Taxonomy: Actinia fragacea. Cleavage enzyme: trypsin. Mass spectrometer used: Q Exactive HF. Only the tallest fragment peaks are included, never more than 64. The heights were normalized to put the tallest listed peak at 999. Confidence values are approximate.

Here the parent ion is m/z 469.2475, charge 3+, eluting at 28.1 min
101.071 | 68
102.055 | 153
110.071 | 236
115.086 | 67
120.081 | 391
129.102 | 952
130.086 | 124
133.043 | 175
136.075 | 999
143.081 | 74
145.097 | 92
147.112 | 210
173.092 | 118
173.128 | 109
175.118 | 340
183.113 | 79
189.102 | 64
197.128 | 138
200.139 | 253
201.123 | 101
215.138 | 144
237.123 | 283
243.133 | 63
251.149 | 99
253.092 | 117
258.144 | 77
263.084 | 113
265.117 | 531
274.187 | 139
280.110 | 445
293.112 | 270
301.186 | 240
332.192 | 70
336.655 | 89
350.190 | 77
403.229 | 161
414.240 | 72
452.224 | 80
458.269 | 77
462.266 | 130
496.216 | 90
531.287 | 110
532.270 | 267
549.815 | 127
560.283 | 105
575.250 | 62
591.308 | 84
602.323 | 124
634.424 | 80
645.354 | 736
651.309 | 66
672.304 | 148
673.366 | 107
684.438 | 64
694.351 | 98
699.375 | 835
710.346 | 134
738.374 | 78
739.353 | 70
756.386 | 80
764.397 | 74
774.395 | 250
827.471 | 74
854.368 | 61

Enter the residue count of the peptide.
12 residues in total.

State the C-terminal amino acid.
Arginine (R)

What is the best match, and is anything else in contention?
{"C[Carbamidomethyl]FTGLKPAQVER": 0.99}

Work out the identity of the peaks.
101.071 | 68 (Q immonium)
102.055 | 153 (E immonium)
110.071 | 236 (?)
115.086 | 67 (?)
120.081 | 391 (F immonium)
129.102 | 952 (?)
130.086 | 124 (?)
133.043 | 175 (a1)
136.075 | 999 (?)
143.081 | 74 (?)
145.097 | 92 (?)
147.112 | 210 (?)
173.092 | 118 (?)
173.128 | 109 (?)
175.118 | 340 (y1)
183.113 | 79 (?)
189.102 | 64 (?)
197.128 | 138 (?)
200.139 | 253 (?)
201.123 | 101 (?)
215.138 | 144 (?)
237.123 | 283 (?)
243.133 | 63 (?)
251.149 | 99 (?)
253.092 | 117 (?)
258.144 | 77 (?)
263.084 | 113 (?)
265.117 | 531 (?)
274.187 | 139 (?)
280.110 | 445 (a2)
293.112 | 270 (?)
301.186 | 240 (?)
332.192 | 70 (?)
336.655 | 89 (?)
350.190 | 77 (y6(2+))
403.229 | 161 (y3)
414.240 | 72 (y7(2+))
452.224 | 80 (?)
458.269 | 77 (?)
462.266 | 130 (y8-17(2+))
496.216 | 90 (?)
531.287 | 110 (y4)
532.270 | 267 (?)
549.815 | 127 (y10(2+))
560.283 | 105 (?)
575.250 | 62 (?)
591.308 | 84 (?)
602.323 | 124 (y5)
634.424 | 80 (?)
645.354 | 736 (?)
651.309 | 66 (?)
672.304 | 148 (?)
673.366 | 107 (?)
684.438 | 64 (?)
694.351 | 98 (?)
699.375 | 835 (y6)
710.346 | 134 (?)
738.374 | 78 (?)
739.353 | 70 (?)
756.386 | 80 (?)
764.397 | 74 (?)
774.395 | 250 (?)
827.471 | 74 (y7)
854.368 | 61 (?)